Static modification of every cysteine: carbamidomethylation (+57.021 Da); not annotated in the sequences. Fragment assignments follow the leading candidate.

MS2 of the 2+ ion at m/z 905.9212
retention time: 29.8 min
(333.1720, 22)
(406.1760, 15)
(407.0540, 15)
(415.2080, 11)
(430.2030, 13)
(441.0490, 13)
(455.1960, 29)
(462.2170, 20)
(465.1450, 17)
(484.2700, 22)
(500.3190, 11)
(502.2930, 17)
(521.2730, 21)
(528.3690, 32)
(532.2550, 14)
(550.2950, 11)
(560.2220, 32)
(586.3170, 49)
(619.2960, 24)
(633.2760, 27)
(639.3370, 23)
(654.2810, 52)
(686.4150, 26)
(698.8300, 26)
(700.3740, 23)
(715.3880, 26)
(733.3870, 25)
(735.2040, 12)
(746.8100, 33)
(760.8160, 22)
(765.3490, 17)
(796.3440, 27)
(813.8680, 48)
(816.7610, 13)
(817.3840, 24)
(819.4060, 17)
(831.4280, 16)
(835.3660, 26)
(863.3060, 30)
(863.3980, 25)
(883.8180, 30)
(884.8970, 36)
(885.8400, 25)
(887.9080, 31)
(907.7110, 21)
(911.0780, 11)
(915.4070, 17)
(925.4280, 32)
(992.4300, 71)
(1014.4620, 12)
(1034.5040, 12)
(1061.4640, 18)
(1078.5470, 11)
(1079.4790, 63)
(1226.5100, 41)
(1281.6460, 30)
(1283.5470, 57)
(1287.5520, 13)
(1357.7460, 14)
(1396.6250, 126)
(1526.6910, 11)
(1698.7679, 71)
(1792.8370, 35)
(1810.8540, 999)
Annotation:
y_3 333.1720
y_4 462.2170
y_7 863.3980
y_8 992.4300
y_9 1079.4790
y_10 1226.5100
y_11 1283.5470
y_12 1396.6250
y_12(2+) 698.8300
y_14(2+) 813.8680
b_8 819.4060
y_9-H2O 1061.4640
y_11-H2O(2+) 633.2760
p 1810.8540
Leading candidate: IATELGFSEQCIEDAK
Assignment confidence: secure, 99%
Calculated mass: 1809.8455 Da; Precursor mass error: -9.7 ppm; Explained intensity: 58%; Bond coverage: 9 of 15; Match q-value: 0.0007; Species: Periconia digitata; Residues whose order the peaks leave open: I1-A2, T3-E4, Q10-I12, D14-K16

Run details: This sample is of Periconia digitata origin. Conditions of this sample: strain: Y3 (CNCM I-4278); material: mycelium. The proteins were cleaved with trypsin. The instrument in this experiment was timsTOF Pro.